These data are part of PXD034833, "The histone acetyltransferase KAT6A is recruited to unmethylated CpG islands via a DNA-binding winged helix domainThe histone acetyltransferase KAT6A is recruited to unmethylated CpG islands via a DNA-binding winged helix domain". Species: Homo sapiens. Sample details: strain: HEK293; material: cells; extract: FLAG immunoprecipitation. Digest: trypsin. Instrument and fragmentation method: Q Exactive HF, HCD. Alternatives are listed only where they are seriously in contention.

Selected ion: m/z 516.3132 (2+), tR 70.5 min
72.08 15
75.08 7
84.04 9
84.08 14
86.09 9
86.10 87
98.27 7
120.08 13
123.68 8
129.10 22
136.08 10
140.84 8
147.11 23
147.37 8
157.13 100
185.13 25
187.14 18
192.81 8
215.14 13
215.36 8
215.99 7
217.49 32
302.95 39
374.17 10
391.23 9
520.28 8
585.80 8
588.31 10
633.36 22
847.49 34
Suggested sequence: AITILEMIK (very high)
Chemical formula: C47H86N10O13S | Theoretical neutral mass: 1030.6097 Da | Precursor mass error: +2.1 ppm | Intensity explained: 67% | Cleavages seen: 5 of 8 | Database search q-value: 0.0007 | Source protein: Enhancer of polycomb homolog 2 (EPC2, Q52LR7) | Protein's organism: Homo sapiens | Measured neutral mass: 1030.612 Da | Residues whose order the peaks leave open: A1-I2, T3-I4, M7-I8
Fragment matches: 147.11 -> y1 +K, 391.23 -> y3 +MI, 520.28 -> y4 +E, 633.36 -> y5 +L, 847.49 -> y7 +TI, 185.13 -> b2 +AI, 129.10 -> y1-H2O, 157.13 -> a2, 187.14 -> int IT-CO, 215.14 -> int IT, 374.17 -> int LEM, 84.04 -> imm E-H2O, 84.08 -> imm K-NH3, 86.10 -> imm L/I